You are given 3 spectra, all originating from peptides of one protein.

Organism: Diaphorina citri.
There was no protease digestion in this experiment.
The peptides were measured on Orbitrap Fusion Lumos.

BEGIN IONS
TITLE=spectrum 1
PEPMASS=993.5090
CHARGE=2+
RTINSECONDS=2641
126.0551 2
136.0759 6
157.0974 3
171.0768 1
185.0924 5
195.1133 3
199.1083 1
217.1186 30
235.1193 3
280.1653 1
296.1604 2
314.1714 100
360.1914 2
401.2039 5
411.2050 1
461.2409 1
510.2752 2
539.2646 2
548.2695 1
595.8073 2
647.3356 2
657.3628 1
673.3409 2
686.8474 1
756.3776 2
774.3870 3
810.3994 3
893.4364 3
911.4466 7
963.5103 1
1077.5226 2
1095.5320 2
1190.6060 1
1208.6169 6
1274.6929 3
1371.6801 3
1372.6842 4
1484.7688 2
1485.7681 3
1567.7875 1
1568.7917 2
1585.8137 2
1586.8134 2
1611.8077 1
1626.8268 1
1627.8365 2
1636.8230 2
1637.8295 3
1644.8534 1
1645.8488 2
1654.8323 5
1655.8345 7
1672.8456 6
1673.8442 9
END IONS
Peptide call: HPPICVYTPSLYLTSPPT
How sure: 99%
Ions assigned: [(136.0759, "immonium Y"), (157.0974, "int(PS-CO)"), (185.0924, "int(PS)"), (195.1133, "int(PP)"), (199.1083, "y2-H2O"), (217.1186, "y2"), (235.1193, "b2"), (296.1604, "y3-H2O"), (314.1714, "y3"), (401.2039, "y4"), (411.2050, "int(PPIC)"), (461.2409, "int(VYTP)"), (510.2752, "int(PPICV)"), (539.2646, "b10-H2O++"), (548.2695, "b5"), (595.8073, "b11-H2O++"), (647.3356, "b6"), (673.3409, "int(PPICVY)"), (810.3994, "b7"), (893.4364, "b8-H2O"), (911.4466, "b8"), (1077.5226, "b10-H2O"), (1095.5320, "b10"), (1190.6060, "b11-H2O"), (1208.6169, "b11"), (1371.6801, "b12"), (1372.6842, "b12 isotope"), (1484.7688, "b13"), (1485.7681, "b13 isotope"), (1585.8137, "b14"), (1586.8134, "b14 isotope"), (1636.8230, "y15-H2O"), (1637.8295, "y15-H2O isotope"), (1644.8534, "a15"), (1645.8488, "a15 isotope"), (1654.8323, "y15"), (1655.8345, "y15 isotope"), (1672.8456, "b15"), (1673.8442, "b15 isotope")]

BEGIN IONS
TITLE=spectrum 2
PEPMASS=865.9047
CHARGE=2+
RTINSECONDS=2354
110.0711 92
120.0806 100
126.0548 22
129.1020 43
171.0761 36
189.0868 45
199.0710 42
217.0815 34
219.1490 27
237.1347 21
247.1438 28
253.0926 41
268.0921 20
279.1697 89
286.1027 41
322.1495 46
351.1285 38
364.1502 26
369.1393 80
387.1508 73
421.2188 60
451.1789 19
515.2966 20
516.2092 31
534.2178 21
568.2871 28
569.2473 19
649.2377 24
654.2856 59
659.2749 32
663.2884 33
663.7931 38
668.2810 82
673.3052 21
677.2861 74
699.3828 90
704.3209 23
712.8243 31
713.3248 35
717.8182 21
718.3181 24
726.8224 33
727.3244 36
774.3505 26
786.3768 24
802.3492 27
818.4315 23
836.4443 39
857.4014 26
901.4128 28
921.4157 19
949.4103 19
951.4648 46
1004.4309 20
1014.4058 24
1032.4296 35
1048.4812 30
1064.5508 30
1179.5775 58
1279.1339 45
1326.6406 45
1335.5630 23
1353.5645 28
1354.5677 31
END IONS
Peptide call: ESSTFDIDHPSHVFL
How sure: 99%
Ions assigned: [(110.0711, "immonium H"), (120.0806, "immonium F"), (189.0868, "a2"), (199.0710, "b2-H2O"), (217.0815, "b2"), (219.1490, "int(VF-CO)"), (237.1347, "int(HV)"), (247.1438, "int(VF)"), (253.0926, "int(DH)"), (279.1697, "y2"), (286.1027, "b3-H2O"), (322.1495, "int(HPS)"), (364.1502, "int(TFD)"), (387.1508, "b4-H2O"), (421.2188, "int(PSHV)"), (451.1789, "int(STFD)"), (515.2966, "y4"), (534.2178, "b5-H2O"), (568.2871, "int(PSHVF)"), (649.2377, "b6-H2O"), (668.2810, "b12-H2O++"), (677.2861, "b12++"), (699.3828, "y6"), (717.8182, "b13-H2O++"), (718.3181, "b13-H2O++ isotope"), (726.8224, "b13++"), (727.3244, "b13++ isotope"), (818.4315, "y7-H2O"), (836.4443, "y7"), (951.4648, "y8"), (1004.4309, "a9"), (1014.4058, "b9-H2O"), (1032.4296, "b9"), (1064.5508, "y9"), (1179.5775, "y10"), (1326.6406, "y11"), (1335.5630, "b12-H2O"), (1353.5645, "b12"), (1354.5677, "b12 isotope")]

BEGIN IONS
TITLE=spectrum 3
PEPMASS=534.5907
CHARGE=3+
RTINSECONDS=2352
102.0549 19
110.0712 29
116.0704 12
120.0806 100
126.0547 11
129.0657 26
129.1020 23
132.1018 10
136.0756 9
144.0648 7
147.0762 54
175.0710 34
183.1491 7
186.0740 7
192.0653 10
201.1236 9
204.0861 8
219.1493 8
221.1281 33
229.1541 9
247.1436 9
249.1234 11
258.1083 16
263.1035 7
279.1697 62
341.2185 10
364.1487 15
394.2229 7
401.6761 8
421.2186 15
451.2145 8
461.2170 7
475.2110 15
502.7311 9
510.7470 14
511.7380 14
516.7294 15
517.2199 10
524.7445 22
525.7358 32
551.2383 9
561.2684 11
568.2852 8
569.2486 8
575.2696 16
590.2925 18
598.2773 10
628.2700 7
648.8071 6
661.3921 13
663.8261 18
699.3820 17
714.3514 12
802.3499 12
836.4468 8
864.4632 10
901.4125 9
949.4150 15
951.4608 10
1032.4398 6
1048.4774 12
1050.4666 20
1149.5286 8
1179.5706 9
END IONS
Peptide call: SSTFDIDHPSHVFL
How sure: 99%
Ions assigned: [(110.0712, "immonium H"), (120.0806, "immonium F"), (132.1018, "y1"), (147.0762, "a2"), (175.0710, "b2"), (258.1083, "b3-H2O"), (279.1697, "y2"), (364.1487, "int(TFD)"), (421.2186, "int(PSHV)"), (568.2852, "int(PSHVF)"), (590.2925, "y10++"), (663.8261, "y11++"), (699.3820, "y6"), (714.3514, "y12++"), (836.4468, "y7"), (951.4608, "y8"), (1179.5706, "y10")]

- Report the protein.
  Uncharacterized protein LOC113469268 (LOC113469268, A0A3Q0J7F0).

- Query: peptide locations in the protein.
  HPPICVYTPSLYLTSPPT (20-37), ESSTFDIDHPSHVFL (278-292), SSTFDIDHPSHVFL (279-292).

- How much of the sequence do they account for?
  They account for 33 of the protein's 553 residues (6%).